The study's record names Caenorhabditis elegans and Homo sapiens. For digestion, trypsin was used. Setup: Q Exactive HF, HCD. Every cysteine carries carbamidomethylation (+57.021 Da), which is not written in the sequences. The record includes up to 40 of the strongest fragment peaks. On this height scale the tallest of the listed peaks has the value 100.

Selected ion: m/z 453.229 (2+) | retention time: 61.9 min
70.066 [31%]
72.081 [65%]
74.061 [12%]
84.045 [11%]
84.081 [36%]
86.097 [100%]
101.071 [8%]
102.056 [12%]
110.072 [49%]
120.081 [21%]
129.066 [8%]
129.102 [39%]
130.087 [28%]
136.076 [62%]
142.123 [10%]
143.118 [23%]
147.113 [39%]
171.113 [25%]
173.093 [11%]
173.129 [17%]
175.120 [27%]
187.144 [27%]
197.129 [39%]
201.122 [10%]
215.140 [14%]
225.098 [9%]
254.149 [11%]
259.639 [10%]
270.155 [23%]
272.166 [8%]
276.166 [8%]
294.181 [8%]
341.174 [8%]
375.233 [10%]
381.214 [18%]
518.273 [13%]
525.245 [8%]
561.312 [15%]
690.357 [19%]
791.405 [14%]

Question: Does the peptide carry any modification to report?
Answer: Yes, as follows: cyclisation to pyroglutamate on the N-terminus.

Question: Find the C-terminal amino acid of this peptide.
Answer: Lysine, K.

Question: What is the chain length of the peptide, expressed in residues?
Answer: A total of 7 residues.

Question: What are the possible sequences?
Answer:
  [Gln->pyro-Glu]-QIYHSFK (high)

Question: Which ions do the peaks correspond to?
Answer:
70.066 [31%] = unassigned
72.081 [65%] = unassigned
74.061 [12%] = unassigned
84.045 [11%] = a1
84.081 [36%] = K-NH3 immonium
86.097 [100%] = L/I immonium
101.071 [8%] = Q immonium
102.056 [12%] = unassigned
110.072 [49%] = H immonium
120.081 [21%] = F immonium
129.066 [8%] = unassigned
129.102 [39%] = y1-H2O
130.087 [28%] = y1-NH3
136.076 [62%] = Y immonium
142.123 [10%] = unassigned
143.118 [23%] = unassigned
147.113 [39%] = y1
171.113 [25%] = unassigned
173.093 [11%] = unassigned
173.129 [17%] = unassigned
175.120 [27%] = unassigned
187.144 [27%] = unassigned
197.129 [39%] = a2
201.122 [10%] = unassigned
215.140 [14%] = unassigned
225.098 [9%] = int. HS
254.149 [11%] = unassigned
259.639 [10%] = y4²⁺
270.155 [23%] = unassigned
272.166 [8%] = unassigned
276.166 [8%] = unassigned
294.181 [8%] = y2
341.174 [8%] = y5²⁺
375.233 [10%] = unassigned
381.214 [18%] = y3
518.273 [13%] = y4
525.245 [8%] = b4
561.312 [15%] = unassigned
690.357 [19%] = unassigned
791.405 [14%] = unassigned

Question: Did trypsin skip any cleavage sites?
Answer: None present.

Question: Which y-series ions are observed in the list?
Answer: y1, y2, y3, y4 and y5.